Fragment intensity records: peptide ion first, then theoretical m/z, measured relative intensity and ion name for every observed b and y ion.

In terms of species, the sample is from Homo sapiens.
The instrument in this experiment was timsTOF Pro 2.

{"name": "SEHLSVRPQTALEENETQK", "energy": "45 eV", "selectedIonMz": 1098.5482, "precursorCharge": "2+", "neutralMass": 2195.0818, "mz": [354.141, 376.219, 467.225, 554.257, 748.347, 809.426], "intensity": [43, 24, 14, 100, 38, 47], "ann": ["b3", "y3", "b4", "b5", "y6", "b7"]}

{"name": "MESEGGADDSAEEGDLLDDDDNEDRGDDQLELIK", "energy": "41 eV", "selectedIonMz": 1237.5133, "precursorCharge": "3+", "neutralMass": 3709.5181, "mz": [260.197, 261.090, 373.281, 477.165, 502.324, 534.186, 593.825, 615.408, 651.338, 662.245, 772.881, 777.272, 830.395, 858.493, 887.908, 892.299, 945.422, 979.331, 1002.935, 1030.542, 1050.368, 1059.477, 1179.411, 1202.043, 1266.565, 1308.453, 1427.023, 1617.688], "intensity": [34, 100, 34, 8, 36, 32, 35, 8, 26, 42, 23, 8, 30, 31, 37, 20, 36, 8, 20, 8, 18, 28, 17, 30, 45, 30, 48, 32], "ann": ["y2", "b2", "y3", "b4", "y4", "b5", "y10(2+)", "y5", "y11(2+)", "b7", "y13(2+)", "b8", "y14(2+)", "y7", "y15(2+)", "b9", "y16(2+)", "b10", "y17(2+)", "y9", "b11", "y18(2+)", "b12", "y21(2+)", "y22(2+)", "b13", "b27(2+)", "y30(2+)"]}

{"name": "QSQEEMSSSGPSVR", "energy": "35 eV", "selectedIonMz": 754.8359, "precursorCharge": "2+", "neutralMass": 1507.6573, "mz": [344.156, 458.272, 515.294, 689.358, 733.282, 776.390, 907.430], "intensity": [86, 75, 20, 22, 100, 37, 34], "ann": ["b3", "y4", "y5", "y7", "b6", "y8", "y9"]}

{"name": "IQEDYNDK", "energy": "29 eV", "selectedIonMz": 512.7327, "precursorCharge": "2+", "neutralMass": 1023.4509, "mz": [242.150, 262.140, 376.183, 486.219, 539.246, 654.273, 763.326, 783.316, 878.353, 911.374], "intensity": [49, 30, 23, 12, 39, 39, 24, 100, 5, 28], "ann": ["b2", "y2", "y3", "b4", "y4", "y5", "b6", "y6", "b7", "y7"]}

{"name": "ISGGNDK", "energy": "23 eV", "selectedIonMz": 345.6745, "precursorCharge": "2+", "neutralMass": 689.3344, "mz": [262.140, 376.183, 433.204, 490.226, 577.258], "intensity": [29, 14, 20, 17, 100], "ann": ["y2", "y3", "y4", "y5", "y6"]}

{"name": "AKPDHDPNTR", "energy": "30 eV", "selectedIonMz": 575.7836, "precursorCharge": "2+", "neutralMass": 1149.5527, "mz": [487.262, 549.278, 602.289, 664.305, 854.375, 951.428], "intensity": [65, 100, 47, 39, 28, 98], "ann": ["y4", "b5", "y5", "b6", "y7", "y8"]}

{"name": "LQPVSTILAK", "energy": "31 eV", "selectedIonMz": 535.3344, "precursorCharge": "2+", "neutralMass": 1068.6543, "mz": [242.150, 331.234, 339.203, 444.318, 545.366, 632.398, 731.466, 828.519], "intensity": [36, 24, 11, 16, 26, 64, 13, 100], "ann": ["b2", "y3", "b3", "y4", "y5", "y6", "y7", "y8"]}

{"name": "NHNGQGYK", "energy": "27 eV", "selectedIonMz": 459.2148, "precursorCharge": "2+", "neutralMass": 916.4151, "mz": [252.109, 310.176, 366.152, 423.173, 551.232, 608.254, 666.321, 771.317, 803.379], "intensity": [34, 51, 38, 28, 21, 100, 90, 55, 30], "ann": ["b2", "y2", "b3", "b4", "b5", "b6", "y6", "b7", "y7"]}

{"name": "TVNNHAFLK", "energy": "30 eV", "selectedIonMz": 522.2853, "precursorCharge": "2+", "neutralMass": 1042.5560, "mz": [260.197, 315.166, 407.265, 478.302, 566.268, 615.361, 637.305, 729.404, 784.374, 843.447, 897.458, 942.516], "intensity": [80, 37, 29, 34, 53, 100, 53, 29, 32, 83, 50, 28], "ann": ["y2", "b3", "y3", "y4", "b5", "y5", "b6", "y6", "b7", "y7", "b8", "y8"]}

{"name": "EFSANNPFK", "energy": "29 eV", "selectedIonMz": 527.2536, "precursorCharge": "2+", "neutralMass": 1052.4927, "mz": [277.118, 391.234, 505.277, 549.230, 619.320, 690.357, 777.389, 924.457], "intensity": [39, 34, 43, 37, 11, 63, 100, 46], "ann": ["b2", "y3", "y4", "b5", "y5", "y6", "y7", "y8"]}

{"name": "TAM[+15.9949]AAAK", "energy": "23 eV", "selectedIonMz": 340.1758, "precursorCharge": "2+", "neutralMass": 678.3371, "mz": [289.187, 360.224, 507.260, 533.239, 578.297], "intensity": [87, 80, 100, 41, 91], "ann": ["y3", "y4", "y5", "b6", "y6"]}